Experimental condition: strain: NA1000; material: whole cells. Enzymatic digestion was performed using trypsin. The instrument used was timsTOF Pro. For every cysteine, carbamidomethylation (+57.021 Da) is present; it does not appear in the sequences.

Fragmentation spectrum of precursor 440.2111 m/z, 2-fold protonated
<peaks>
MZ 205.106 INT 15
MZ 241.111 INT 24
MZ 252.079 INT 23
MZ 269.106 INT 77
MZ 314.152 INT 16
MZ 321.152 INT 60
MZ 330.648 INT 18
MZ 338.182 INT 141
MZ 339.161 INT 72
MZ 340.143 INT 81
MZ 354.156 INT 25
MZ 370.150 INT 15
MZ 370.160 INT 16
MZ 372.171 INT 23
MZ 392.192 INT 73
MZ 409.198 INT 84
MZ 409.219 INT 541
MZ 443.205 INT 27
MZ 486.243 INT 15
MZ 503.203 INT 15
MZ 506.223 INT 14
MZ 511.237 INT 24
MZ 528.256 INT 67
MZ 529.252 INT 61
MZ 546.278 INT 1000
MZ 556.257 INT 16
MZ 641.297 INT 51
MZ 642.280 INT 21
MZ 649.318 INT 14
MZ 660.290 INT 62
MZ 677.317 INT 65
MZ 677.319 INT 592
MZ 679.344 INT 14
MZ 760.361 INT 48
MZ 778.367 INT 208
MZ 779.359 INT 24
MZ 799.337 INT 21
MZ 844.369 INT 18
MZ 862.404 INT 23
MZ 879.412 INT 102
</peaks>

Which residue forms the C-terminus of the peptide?
Arginine, i.e. R.

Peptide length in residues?
It contains 7 residues.

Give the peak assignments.
338.182 = y2 +YR, 409.219 = y3 +A, 546.278 = y4 +H, 677.319 = y5 +M, 339.161 = y5++, 778.367 = y6 +T, 321.152 = y2-NH3, 392.192 = y3-NH3, 529.252 = y4-NH3, 660.290 = y5-NH3, 330.648 = y5-NH3++, 760.361 = y6-H2O, 879.412 = parent, 241.111 = internal MH-CO, 269.106 = internal MH, 340.143 = internal MHA, 503.203 = internal MHAY

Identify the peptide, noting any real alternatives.
TTMHAYR
Certainty: firm

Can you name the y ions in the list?
y2, y3, y4, y5 and y6.

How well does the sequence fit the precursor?
We calculate m/z 440.2107, so the error is +0.9 ppm.

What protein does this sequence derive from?
Aspartate--tRNA(Asp/Asn) ligase (aspS, A0A0H3C7V8), residues 2 to 8.

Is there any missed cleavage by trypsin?
None.